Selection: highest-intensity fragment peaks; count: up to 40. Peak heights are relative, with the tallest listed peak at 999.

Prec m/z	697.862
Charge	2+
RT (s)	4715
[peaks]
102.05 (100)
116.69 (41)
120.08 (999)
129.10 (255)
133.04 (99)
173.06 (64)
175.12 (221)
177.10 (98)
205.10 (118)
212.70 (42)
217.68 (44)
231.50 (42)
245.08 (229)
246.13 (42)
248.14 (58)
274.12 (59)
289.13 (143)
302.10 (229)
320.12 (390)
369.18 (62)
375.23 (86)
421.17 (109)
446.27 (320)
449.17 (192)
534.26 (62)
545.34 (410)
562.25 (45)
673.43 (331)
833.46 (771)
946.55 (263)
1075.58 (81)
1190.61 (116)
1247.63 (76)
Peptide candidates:
- FGDELC[Carbamidomethyl]KVASLR (confidence 99%)
Modifications: carbamidomethylation on C6 | Formula: C60H99N17O19S | Share of listed intensity explained: 90% | Backbone bonds with an ion: 10 of 11 | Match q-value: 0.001 | Source protein: Albumin (ALB, P02769) | Observed mass: 1393.709 Da | Specificity: one end was not made by the enzyme | Order not fixed by the main ion series: S10-L11
Fragment annotation: 102.05: immonium E, 120.08: immonium F, 133.04: immonium C(cam), 173.06: internal GD, 175.12: y1, 177.10: a2, 205.10: b2, 245.08: internal DE, 246.13: internal LC[Carbamidomethyl]-CO, 274.12: internal LC[Carbamidomethyl], 289.13: internal C[Carbamidomethyl]K, 302.10: internal GDE, 320.12: b3, 375.23: y3, 421.17: a4, 446.27: y4, 449.17: b4, 534.26: a5, 545.34: y5, 562.25: b5, 673.43: y6, 833.46: y7, 946.55: y8, 1190.61: y10, 1247.63: y11

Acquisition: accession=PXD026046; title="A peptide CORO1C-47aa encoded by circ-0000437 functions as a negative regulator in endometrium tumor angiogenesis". The sample material stems from Homo sapiens. The sample: strain: HEC-1-B; material: cells; treatment: anti-HA immunoprecipitation. Enzyme: trypsin. Spectra were recorded on LTQ Orbitrap Elite using HCD fragmentation.